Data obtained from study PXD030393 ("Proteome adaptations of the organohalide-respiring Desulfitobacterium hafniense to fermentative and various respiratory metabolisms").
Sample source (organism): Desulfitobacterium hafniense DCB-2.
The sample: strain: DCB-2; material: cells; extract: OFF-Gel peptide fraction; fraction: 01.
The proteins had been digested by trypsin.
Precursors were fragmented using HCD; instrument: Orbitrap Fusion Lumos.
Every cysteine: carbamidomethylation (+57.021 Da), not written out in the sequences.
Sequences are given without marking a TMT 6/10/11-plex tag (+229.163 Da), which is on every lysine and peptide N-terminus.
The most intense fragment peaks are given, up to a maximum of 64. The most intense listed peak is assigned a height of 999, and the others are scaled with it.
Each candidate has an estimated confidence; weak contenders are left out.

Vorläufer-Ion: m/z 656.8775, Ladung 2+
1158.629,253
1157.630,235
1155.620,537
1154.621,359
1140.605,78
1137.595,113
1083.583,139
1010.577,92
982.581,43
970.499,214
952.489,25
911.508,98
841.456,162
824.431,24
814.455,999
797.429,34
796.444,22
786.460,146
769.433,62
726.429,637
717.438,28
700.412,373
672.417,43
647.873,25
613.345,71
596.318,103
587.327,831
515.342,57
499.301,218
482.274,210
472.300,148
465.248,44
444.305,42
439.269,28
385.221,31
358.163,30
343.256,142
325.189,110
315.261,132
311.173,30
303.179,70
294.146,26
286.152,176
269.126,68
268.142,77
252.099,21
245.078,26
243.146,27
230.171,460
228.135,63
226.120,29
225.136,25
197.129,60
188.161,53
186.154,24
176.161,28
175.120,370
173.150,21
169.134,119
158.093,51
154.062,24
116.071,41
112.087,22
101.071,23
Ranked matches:
1. LEDLNPVQR (confident, 99%)
Formula: C54[13C]4H98N15[15N]O18
Error: +4.2 ppm
Explained intensity: 73%
Cleavages seen: 8 of 8
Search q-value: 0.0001
Observed mass: 1311.740 Da
Assigned peaks:
| m/z | ion |
|---|---|
| 175.120 | y1 |
| 303.179 | y2 |
| 499.301 | y4 |
| 613.345 | y5 |
| 726.429 | y6 |
| 841.456 | y7 |
| 970.499 | y8 |
| 343.256 | b1 |
| 472.300 | b2 |
| 587.327 | b3 |
| 700.412 | b4 |
| 814.455 | b5 |
| 911.508 | b6 |
| 1010.577 | b7 |
| 158.093 | y1-NH3 |
| 286.152 | y2-NH3 |
| 385.221 | y3-NH3 |
| 482.274 | y4-NH3 |
| 596.318 | y5-NH3 |
| 824.431 | y7-NH3 |
| 952.489 | y8-H2O |
| 796.444 | b5-H2O |
| 797.429 | b5-NH3 |
| 315.261 | a1 |
| 444.305 | a2 |
| 672.417 | a4 |
| 786.460 | a5 |
| 982.581 | a7 |
| 647.873 | p-H2O++ |
| 169.134 | internal PV-CO |
| 197.129 | internal PV |
| 228.135 | internal LN |
| 245.078 | internal ED |
| 311.173 | internal NPV |
| 325.189 | internal LNP |
| 358.163 | internal EDL |
| 101.071 | imm Q |
| 112.087 | imm R-NH3 |
| 230.171 | whole tag |